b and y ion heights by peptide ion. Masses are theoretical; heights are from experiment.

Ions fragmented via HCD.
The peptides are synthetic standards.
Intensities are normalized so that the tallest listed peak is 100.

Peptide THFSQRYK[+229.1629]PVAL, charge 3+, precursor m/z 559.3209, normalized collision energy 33
132.102	1	y1
203.139	2	y2
239.114	32	b2
386.182	6	b3
399.260	3	y4
538.345	3	y7 2+
602.374	2	y8 2+
639.351	6	b8 2+
645.890	25	y9 2+
719.424	100	y10 2+
737.412	1	b10 2+
772.930	1	b11 2+
787.954	1	y11 2+

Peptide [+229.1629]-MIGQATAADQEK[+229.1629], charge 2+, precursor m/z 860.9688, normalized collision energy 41
361.211	100	b1
376.276	41	y1
474.295	32	b2
505.318	16	y2
531.316	26	b3
633.377	33	y3
659.375	39	b4
730.412	22	b5
748.404	13	y4
819.441	10	y5
831.460	16	b6
890.478	9	y6
902.497	9	b7
973.534	5	b8
991.526	7	y7
1062.563	5	y8
1088.561	10	b9
1190.621	1	y9
1216.619	2	b10
1247.643	5	y10
1345.662	2	b11
1360.727	2	y11

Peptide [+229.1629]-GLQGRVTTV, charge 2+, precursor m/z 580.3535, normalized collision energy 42
118.086	10	y1
219.134	40	y2
287.192	42	b1
320.182	3	y3
371.232	100	b5 2+
400.276	75	b2
420.766	8	b6 2+
471.290	17	b7 2+
521.814	25	b8 2+
528.334	92	b3
585.356	37	b4
632.373	17	y6
760.431	20	y7
873.515	12	y8

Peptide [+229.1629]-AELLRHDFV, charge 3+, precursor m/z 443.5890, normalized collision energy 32
118.086	6	y1
265.155	3	y2
301.207	2	b1
406.763	10	b5 2+
430.250	8	b2
475.293	10	b6 2+
532.806	100	b7 2+
543.334	6	b3
606.340	12	b8 2+
656.418	1	b4
812.519	2	b5

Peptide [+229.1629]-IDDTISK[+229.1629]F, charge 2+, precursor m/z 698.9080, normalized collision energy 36
343.254	26	b1
458.281	52	b2
523.344	22	y2
573.308	100	b3
610.376	48	y3
616.369	33	b7 2+
674.356	41	b4
723.460	19	y4
787.440	33	b5
824.508	63	y5
874.472	15	b6
939.535	33	y6
1054.562	37	y7

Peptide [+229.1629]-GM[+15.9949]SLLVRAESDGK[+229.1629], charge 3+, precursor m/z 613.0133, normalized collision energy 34
433.297	100	y2
501.802	12	b7 2+
548.324	12	y3
601.842	12	b9 2+
634.343	12	b4
635.356	38	y4
658.890	50	y10 2+
702.406	25	y11 2+
702.871	50	b11 2+
747.427	12	b5
764.399	12	y5
835.436	25	y6